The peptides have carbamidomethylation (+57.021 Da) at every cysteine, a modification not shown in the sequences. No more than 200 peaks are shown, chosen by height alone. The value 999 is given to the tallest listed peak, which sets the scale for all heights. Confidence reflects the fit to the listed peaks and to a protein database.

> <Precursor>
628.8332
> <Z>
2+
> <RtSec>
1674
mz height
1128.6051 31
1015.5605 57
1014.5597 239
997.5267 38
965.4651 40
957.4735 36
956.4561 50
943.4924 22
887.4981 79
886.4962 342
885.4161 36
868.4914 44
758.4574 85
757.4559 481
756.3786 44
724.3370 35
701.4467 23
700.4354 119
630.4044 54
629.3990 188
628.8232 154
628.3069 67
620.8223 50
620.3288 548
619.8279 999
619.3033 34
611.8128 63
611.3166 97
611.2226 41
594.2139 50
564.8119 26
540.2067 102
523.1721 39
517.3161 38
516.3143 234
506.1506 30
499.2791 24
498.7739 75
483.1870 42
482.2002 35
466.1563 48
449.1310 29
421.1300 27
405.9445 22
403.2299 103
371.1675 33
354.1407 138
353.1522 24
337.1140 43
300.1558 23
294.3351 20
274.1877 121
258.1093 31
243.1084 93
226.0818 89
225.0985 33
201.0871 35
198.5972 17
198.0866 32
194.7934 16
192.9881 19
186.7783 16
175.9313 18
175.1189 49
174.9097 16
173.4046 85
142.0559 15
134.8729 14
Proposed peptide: QNQEGAILEVR
Confidence: near certain, 99%
Mods: none
Monoisotopic mass: 1255.6521 Da
Matched intensity: 72%
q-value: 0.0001
Species: Ferrimicrobium acidiphilum
Peak labels:
175.12 y1+
274.19 y2+
403.23 y3+
516.31 y4+
700.44 y6+
757.46 y7+
886.50 y8+
1014.56 y9+
1128.61 y10+
243.11 b2+
371.17 b3+
868.49 y8-H2O+
997.53 y9-NH3+
498.77 y9-H2O++
225.10 b2-H2O+
226.08 b2-NH3+
354.14 b3-NH3+
482.20 b4-H2O+
483.19 b4-NH3+
540.21 b5-NH3+
965.47 b9-H2O+
619.83 precursor-H2O++
258.11 int(QE)
499.28 y9-H2O++ iso1
517.32 y4+ iso1
620.33 precursor-H2O++ iso1
758.46 y7+ iso1
887.50 y8+ iso1
1015.56 y9+ iso1

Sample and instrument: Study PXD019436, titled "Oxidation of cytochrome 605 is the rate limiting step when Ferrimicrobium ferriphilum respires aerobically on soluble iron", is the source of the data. The biological source of the sample is Ferrimicrobium acidiphilum DSM 19497. Experimental condition: strain: DSM 19497; material: cells. Digestion of the proteins employed trypsin. Acquired on Orbitrap Fusion with HCD.